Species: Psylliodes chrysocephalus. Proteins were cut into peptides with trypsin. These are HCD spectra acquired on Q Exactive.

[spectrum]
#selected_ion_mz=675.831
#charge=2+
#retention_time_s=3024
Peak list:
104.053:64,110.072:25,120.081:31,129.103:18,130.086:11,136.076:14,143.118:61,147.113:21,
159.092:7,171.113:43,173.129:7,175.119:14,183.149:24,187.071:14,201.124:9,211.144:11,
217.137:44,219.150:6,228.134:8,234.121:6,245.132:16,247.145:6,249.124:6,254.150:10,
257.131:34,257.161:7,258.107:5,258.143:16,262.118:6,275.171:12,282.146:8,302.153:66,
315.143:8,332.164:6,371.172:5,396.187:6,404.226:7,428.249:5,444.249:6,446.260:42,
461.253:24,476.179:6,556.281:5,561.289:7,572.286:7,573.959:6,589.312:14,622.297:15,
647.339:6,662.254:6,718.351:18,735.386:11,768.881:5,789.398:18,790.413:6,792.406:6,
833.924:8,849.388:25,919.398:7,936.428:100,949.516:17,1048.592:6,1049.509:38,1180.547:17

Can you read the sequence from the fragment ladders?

The precursor appears at m/z 675.831 with charge 2+; its neutral mass is 1349.647 Da.

y series, read from the C-terminus, starting from water plus a proton (19.018):
y1 147.113: +128.095 = K
y2 275.171: +128.058 = Q
y3 461.253: +186.082 = W
y4 589.312: +128.059 = Q
y5 718.351: +129.039 = E
y6 849.388: +131.037 = M
y7 936.428: +87.040 = S
y8 1049.509: +113.081 = L/I
y9 1180.547: +131.038 = M
How far from the last y ion to MH+? 170.11 = a gap that could be A + V, or G + L/I

b ions, from the N-terminus, starting at a proton (1.007):
b2 171.113: +170.106 = a gap that could be A + V, or G + L/I
b3 302.153: +131.040 = M

The steps fix {170.106}MLSMEQWQK, where a mass stands for residues that they leave open. Leu and Ile weigh the same, so both are written L.

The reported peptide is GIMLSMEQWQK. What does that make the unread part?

Gap 170.106 -> GI (170.106)
The peptide's calculated mass is 1349.647 Da.

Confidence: 0.99
Fragment assignments:
M immonium 104.053
y1-H2O+ 129.103
y1-NH3+ 130.086
a2+ 143.118
y1+ 147.113
W immonium 159.092
b2+ 171.113
internal LS-CO 173.129
internal LS 201.124
internal IM-CO 217.137
internal IM 245.132
y2-H2O+ 257.161
internal EQ 258.107
y2-NH3+ 258.143
y2+ 275.171
b3+ 302.153
internal QW 315.143
internal MLS 332.164
y3+ 461.253
internal SMEQ 476.179
y4-NH3+ 572.286
y4+ 589.312
y5+ 718.351
y6+ 849.388
y7-NH3+ 919.398
y7+ 936.428
y8+ 1049.509
y9+ 1180.547